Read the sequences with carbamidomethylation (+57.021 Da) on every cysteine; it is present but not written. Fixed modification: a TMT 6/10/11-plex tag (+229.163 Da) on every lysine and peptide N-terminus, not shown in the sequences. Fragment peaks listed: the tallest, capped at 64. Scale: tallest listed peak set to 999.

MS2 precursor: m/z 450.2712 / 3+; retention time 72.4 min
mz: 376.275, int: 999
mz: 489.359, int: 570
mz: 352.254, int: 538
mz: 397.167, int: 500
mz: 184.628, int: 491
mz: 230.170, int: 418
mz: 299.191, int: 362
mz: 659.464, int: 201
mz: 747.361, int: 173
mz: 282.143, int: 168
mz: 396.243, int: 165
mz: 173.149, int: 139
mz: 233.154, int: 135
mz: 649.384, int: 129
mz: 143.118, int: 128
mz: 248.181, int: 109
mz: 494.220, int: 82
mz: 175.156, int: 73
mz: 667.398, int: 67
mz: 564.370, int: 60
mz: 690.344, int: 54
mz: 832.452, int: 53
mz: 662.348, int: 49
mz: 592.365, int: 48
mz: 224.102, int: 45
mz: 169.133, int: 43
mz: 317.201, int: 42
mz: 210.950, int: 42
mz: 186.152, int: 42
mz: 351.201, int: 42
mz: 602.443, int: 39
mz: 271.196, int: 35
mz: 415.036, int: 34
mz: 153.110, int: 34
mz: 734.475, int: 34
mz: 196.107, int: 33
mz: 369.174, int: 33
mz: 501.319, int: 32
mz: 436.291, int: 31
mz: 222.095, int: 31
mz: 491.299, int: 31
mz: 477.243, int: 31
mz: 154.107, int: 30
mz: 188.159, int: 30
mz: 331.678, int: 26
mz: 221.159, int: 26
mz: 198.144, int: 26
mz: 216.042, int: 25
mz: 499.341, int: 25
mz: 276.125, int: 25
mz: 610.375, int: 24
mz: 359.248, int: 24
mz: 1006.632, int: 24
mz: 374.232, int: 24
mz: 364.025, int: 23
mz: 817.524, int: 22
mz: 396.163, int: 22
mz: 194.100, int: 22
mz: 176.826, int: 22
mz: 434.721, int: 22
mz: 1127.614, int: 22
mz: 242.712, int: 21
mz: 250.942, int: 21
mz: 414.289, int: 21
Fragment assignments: y1+ = 376.275, y2+ = 489.359, y3+ = 602.443, y4+ = 659.464, b1+ = 397.167, b2+ = 494.220, b4+ = 690.344, b5+ = 747.361, y1-NH3+ = 359.248, b2-H3PO4+ = 396.243, b4-H3PO4+ = 592.365, b5-H3PO4+ = 649.384, a1+ = 369.174, a4+ = 662.348, int PPVG = 351.201, tag ion = 230.170
What it could be:
1) S[+79.9663]PPVGLIK (firm)
Elemental formula: C54[13C]8H108N11[15N]2O17P
Calculated mass: 1347.7933 Da
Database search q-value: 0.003
Taxon: Homo sapiens
Neutral mass: 1347.792 Da
Specificity: one end was not made by the enzyme
Stretches of unproven order: P3-V4

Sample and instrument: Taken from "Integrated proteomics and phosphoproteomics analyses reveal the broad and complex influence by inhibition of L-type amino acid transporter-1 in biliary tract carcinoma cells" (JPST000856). Taxonomy: Homo sapiens. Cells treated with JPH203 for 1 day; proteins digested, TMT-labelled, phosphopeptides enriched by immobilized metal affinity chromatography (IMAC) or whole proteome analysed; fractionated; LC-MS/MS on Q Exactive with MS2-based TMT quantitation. Conditions of this sample: strain: HuCCT1; material: biliary tract cancer cells; extract: IMAC phosphopeptide enrichment. Peptides were produced with trypsin as the protease. The instrument in this experiment was Q Exactive.